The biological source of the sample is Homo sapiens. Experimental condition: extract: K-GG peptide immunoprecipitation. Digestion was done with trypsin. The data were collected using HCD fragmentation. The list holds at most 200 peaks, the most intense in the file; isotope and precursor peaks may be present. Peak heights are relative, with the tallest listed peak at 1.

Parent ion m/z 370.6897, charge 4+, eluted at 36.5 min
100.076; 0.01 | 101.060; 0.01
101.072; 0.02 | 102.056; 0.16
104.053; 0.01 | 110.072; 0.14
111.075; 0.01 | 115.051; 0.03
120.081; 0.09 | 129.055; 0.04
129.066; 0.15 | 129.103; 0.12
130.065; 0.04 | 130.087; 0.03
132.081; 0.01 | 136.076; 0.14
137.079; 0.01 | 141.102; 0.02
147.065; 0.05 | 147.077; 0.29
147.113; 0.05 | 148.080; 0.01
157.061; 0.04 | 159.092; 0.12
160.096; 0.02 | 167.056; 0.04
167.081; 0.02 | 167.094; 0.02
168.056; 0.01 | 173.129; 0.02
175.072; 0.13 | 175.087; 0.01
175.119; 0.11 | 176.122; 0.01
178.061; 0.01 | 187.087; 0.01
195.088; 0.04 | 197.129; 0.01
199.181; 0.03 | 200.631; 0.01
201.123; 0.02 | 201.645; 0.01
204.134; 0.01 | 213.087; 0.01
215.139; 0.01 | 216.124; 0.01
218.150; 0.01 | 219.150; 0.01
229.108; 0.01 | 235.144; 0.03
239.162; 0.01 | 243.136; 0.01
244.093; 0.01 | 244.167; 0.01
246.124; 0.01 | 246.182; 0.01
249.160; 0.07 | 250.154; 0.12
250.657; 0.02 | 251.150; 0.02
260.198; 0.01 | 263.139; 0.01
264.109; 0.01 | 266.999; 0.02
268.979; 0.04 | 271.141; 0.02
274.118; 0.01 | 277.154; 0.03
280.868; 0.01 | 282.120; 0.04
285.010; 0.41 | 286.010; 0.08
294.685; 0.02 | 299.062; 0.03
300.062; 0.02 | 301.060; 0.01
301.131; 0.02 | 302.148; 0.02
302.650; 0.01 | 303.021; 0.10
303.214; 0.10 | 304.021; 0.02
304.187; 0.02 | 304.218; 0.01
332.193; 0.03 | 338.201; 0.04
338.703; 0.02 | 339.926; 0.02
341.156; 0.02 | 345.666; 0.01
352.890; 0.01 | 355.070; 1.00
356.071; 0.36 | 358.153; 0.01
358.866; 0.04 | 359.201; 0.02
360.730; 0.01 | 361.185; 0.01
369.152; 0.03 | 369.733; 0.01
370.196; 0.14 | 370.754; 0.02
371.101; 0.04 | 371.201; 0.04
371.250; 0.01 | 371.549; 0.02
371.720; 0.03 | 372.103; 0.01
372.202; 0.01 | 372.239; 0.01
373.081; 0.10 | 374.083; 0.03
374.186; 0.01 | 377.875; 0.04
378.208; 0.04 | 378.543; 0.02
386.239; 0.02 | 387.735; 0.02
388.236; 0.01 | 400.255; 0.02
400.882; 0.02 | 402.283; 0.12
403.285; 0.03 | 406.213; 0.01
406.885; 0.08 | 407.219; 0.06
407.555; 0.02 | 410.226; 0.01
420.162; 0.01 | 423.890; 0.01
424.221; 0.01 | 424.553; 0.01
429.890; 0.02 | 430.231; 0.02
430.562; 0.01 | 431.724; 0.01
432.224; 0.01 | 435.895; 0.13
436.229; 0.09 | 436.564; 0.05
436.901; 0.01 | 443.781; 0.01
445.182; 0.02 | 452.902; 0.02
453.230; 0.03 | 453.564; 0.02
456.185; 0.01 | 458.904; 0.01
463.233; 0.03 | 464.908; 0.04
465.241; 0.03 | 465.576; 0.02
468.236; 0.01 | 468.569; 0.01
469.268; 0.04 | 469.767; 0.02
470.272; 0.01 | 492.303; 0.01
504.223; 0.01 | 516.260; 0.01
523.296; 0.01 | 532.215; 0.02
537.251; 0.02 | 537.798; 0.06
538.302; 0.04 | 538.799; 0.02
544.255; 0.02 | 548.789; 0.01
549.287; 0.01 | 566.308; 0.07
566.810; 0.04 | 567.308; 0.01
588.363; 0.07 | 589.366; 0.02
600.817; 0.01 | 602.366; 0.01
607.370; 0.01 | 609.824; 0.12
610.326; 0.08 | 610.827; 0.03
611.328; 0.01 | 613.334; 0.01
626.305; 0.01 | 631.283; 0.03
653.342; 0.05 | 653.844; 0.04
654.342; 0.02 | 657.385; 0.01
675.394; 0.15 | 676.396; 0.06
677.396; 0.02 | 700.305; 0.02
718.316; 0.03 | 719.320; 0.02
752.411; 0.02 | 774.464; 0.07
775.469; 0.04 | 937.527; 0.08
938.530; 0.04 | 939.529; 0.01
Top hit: SSSSGHYVSWVKR
Confidence: 99%
Mods: none
Chemical formula: C65H98N20O20
Calculated monoisotopic mass: 1478.7266 Da
Backbone bonds with an ion: 12 of 12
Species: Homo sapiens
Observed mass: 1478.730 Da
Fragment ions:
y1: 175.119
y2: 303.214
y3: 402.283
y3^2: 201.645
y4: 588.363
y4^2: 294.685
y5: 675.394
y5^2: 338.201
y6: 774.464
y6^2: 387.735
y7: 937.527
y7^2: 469.268
y8^2: 537.798
y8^3: 358.866
y9^2: 566.308
y9^3: 377.875
y10^2: 609.824
y10^3: 406.885
y11^2: 653.342
y11^3: 435.895
y12^3: 464.908
b2: 175.072
y5-H2O: 657.385
y10-H2O^2: 600.817
b2-H2O: 157.061
b3-H2O: 244.093
a2: 147.077
SGH-H2O internal: 264.109
SGH internal: 282.120
GHY internal: 358.153
SSGH internal: 369.152
SGHY internal: 445.182
immonium H: 110.072
immonium Y: 136.076
immonium W: 159.092
immonium H M+1: 111.075
immonium Y M+1: 137.079
a2 M+1: 148.080
immonium W M+1: 160.096
y1 M+1: 176.122
y2 M+1: 304.218
y5^2 M+1: 338.703
y8^3 M+1: 359.201
y9^3 M+1: 378.208
y9^3 M+2: 378.543
y6^2 M+1: 388.236
y3 M+1: 403.285
y10^3 M+1: 407.219
y10^3 M+2: 407.555
y11^3 M+1: 436.229
y11^3 M+2: 436.564
y11^3 M+3: 436.901
y12^3 M+1: 465.241
y12^3 M+2: 465.576
y7^2 M+1: 469.767
y7^2 M+2: 470.272
y8^2 M+1: 538.302
y8^2 M+2: 538.799
y9^2 M+1: 566.810
y9^2 M+2: 567.308
y4 M+1: 589.366
y10^2 M+1: 610.326
y10^2 M+2: 610.827
y10^2 M+3: 611.328
y11^2 M+1: 653.844
y11^2 M+2: 654.342
y5 M+1: 676.396
y5 M+2: 677.396
y6 M+1: 775.469
y7 M+1: 938.530
y7 M+2: 939.529